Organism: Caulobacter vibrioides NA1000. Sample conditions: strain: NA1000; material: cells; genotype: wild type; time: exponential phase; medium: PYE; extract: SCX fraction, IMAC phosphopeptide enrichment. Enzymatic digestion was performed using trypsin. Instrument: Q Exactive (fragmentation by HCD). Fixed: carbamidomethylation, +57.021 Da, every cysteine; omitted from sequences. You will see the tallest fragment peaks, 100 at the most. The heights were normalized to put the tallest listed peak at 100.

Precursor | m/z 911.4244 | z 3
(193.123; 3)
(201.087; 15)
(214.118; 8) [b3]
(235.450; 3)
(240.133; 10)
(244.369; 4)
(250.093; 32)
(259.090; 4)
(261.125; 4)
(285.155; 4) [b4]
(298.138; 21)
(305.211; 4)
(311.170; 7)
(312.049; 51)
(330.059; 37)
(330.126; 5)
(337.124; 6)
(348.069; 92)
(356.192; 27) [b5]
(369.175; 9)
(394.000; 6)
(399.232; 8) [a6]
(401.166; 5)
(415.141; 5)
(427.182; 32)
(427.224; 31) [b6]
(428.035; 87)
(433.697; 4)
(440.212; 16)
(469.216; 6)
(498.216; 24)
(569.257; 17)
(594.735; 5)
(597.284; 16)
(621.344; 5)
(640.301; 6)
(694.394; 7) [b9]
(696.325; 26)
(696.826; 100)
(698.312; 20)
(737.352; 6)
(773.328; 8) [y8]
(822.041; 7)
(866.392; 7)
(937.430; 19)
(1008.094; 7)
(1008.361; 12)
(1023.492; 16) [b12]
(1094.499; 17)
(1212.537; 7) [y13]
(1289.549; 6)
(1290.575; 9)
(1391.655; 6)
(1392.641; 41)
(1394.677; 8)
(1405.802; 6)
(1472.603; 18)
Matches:
1. AAAAAAPAVEEAPAEEAPAAEAPAEEAAEG: high
PTMs: none
Elemental formula: C115H178N30O47
Calculated monoisotopic mass: 2731.2461 Da
Precursor error: +1.9 ppm
Intensity explained: 12%
Bonds covered: 8 of 29
Protein: Small ribosomal subunit protein bS16 (rpsP, B8GVS9)
Residues: 136-165
Termini: one end was not made by the enzyme